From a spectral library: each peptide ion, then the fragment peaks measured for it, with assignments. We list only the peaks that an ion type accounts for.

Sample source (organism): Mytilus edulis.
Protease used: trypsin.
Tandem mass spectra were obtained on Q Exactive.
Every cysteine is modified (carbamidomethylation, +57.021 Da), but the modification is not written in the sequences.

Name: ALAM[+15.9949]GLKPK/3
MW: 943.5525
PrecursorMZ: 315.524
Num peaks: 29
70.065 145 immonium P
74.060 28 y1 2+
84.081 206 immonium K-NH3
86.097 999 immonium L/I
129.102 477 y1-H2O
130.086 50 y1-NH3
147.112 93 y1
157.133 484 a2
185.128 92 b2
205.063 21 internal-M[+15.9949]G
219.080 41 internal-AM[+15.9949]
226.154 95 y2-H2O
242.185 19 internal-LK
244.165 220 y2
254.150 17 y7 3+
276.100 45 internal-AM[+15.9949]G
299.207 19 internal-GLK
313.204 137 y6-CH4SO 2+
318.148 46 internal-M[+15.9949]GL
345.203 85 y6 2+
348.723 97 y7-CH4SO 2+
372.259 62 y3
380.721 77 y7 2+
389.185 18 internal-LAM[+15.9949]G
542.365 265 y5
625.402 55 y6-CH4SO
689.399 49 y6
696.439 28 y7-CH4SO
760.435 24 y7
Match probability: 99%